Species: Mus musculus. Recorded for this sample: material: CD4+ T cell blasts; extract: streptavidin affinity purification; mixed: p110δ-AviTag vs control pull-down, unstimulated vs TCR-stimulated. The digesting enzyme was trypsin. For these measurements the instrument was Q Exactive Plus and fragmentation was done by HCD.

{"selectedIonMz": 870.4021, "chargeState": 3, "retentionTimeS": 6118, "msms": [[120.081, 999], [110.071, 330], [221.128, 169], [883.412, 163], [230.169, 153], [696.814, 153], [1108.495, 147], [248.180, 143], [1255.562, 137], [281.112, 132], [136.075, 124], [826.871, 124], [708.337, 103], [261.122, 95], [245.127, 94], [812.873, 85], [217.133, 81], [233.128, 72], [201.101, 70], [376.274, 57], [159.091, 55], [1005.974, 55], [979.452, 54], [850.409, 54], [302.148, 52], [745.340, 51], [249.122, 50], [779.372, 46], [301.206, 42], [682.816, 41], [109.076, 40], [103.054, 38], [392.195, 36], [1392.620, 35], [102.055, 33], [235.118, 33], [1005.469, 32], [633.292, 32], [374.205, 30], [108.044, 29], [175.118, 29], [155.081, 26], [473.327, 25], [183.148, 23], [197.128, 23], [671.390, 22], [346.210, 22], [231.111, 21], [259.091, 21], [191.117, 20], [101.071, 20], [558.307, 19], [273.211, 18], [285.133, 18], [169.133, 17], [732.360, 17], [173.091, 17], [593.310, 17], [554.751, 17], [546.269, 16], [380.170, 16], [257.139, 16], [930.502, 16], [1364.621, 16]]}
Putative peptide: [TMT6plex]-AYEDAAEEFHPYIPFFATFD
Probability correct: 0.99
Modifications: a TMT 6/10/11-plex tag on the N-terminus
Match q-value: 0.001
Protein: Calsequestrin-1 (Casq1, O09165)
Species: Mus musculus
Precursor neutral mass: 2608.184 Da
Annotation:
m/z 120.081: Imm-F
m/z 110.071: Imm-H
m/z 221.128: internal TF-CO
m/z 883.412: b13²⁺
m/z 230.169: whole tag
m/z 696.814: b10²⁺
m/z 1108.495: b8
m/z 1255.562: b9
m/z 281.112: y2
m/z 136.075: Imm-Y
m/z 826.871: b12²⁺
m/z 708.337: b4
m/z 261.122: internal PY
m/z 245.127: internal PF
m/z 217.133: internal PF-CO
m/z 233.128: internal PY-CO
m/z 1005.974: b15²⁺ iso1
m/z 979.452: b7
m/z 850.409: b6
m/z 745.340: b11²⁺
m/z 249.122: internal TF
m/z 779.372: b5
m/z 301.206: b1
m/z 392.195: internal PFF
m/z 1392.620: b10
m/z 102.055: Imm-E
m/z 235.118: internal HP
m/z 1005.469: b15²⁺
m/z 374.205: internal PYI
m/z 155.081: internal AT-H2O
m/z 231.111: internal TF-H2O
m/z 259.091: internal EE
m/z 273.211: a1
m/z 285.133: internal FH
m/z 173.091: internal AT
m/z 593.310: b3
m/z 257.139: internal FH-CO
m/z 1364.621: a10